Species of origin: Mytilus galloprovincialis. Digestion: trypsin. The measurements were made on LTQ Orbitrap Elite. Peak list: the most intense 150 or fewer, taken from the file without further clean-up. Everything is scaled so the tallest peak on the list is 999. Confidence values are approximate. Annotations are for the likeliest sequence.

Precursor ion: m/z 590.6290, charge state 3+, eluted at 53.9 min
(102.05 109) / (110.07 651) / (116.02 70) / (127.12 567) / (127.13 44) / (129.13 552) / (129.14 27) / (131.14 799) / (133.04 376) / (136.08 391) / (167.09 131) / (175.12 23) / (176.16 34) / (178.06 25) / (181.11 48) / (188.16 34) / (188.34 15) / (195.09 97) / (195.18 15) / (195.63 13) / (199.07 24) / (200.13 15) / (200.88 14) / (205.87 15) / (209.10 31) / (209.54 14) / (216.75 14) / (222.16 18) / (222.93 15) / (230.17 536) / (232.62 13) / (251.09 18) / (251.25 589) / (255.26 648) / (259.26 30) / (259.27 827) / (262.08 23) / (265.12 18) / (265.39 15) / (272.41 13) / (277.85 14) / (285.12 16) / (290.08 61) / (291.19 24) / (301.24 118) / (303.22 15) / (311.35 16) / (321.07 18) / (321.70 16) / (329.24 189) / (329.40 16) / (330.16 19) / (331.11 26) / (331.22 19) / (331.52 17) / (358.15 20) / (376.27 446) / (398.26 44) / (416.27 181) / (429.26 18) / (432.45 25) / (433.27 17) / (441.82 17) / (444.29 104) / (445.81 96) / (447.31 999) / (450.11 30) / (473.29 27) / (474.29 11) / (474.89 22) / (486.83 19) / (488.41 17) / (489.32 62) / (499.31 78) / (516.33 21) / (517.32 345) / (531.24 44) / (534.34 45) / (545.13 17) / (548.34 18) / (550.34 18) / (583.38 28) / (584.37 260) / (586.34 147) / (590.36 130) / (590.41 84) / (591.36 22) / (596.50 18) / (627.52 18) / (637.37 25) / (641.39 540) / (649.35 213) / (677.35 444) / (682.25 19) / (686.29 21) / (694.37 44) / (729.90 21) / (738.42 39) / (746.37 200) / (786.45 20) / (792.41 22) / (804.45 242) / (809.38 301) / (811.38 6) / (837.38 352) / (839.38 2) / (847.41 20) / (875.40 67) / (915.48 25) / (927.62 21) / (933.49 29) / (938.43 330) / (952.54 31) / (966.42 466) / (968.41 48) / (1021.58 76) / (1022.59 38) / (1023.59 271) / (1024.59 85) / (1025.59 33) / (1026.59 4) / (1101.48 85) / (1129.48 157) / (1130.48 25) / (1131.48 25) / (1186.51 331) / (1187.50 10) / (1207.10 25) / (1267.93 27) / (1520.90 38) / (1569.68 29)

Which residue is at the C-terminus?
Lysine, symbol K.

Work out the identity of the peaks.
376.27 = y1 +K(+229.16), 447.31 = y2 +A, 584.37 = y3 +H, 641.39 = y4 +G, 804.45 = y5 +Y, 933.49 = y6 +E, 329.24 = b1 +(+229.16)-V, 416.27 = b2 +S, 517.32 = b3 +T, 677.35 = b4 +C(+57.02), 837.38 = b5 +C(+57.02), 966.42 = b6 +E, 1129.48 = b7 +Y, 1186.51 = b8 +G, 915.48 = y6-H2O, 398.26 = b2-H2O, 499.31 = b3-H2O, 301.24 = a1, 489.32 = a3, 649.35 = a4, 809.38 = a5, 938.43 = a6, 1101.48 = a7, 167.09 = internal-GH-CO, 181.11 = internal-HA-CO, 195.09 = internal-GH, 209.10 = internal-HA, 262.08 = internal-TC(+57.02), 290.08 = internal-C(+57.02)E, 321.07 = internal-C(+57.02)C(+57.02), 358.15 = internal-YGH, 450.11 = internal-C(+57.02)C(+57.02)E, 102.05 = imm E, 110.07 = imm H, 133.04 = imm C(cam), 136.08 = imm Y, 230.17 = whole tag, 127.12 = tag reporter, 127.13 = tag reporter, 129.13 = tag reporter, 129.14 = tag reporter, 131.14 = tag reporter, 1130.48 = b7 M+1, 1187.50 = b8 M+1

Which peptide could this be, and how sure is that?
(+229.16)-VSTC(+57.02)C(+57.02)EYGHAK(+229.16) 0.99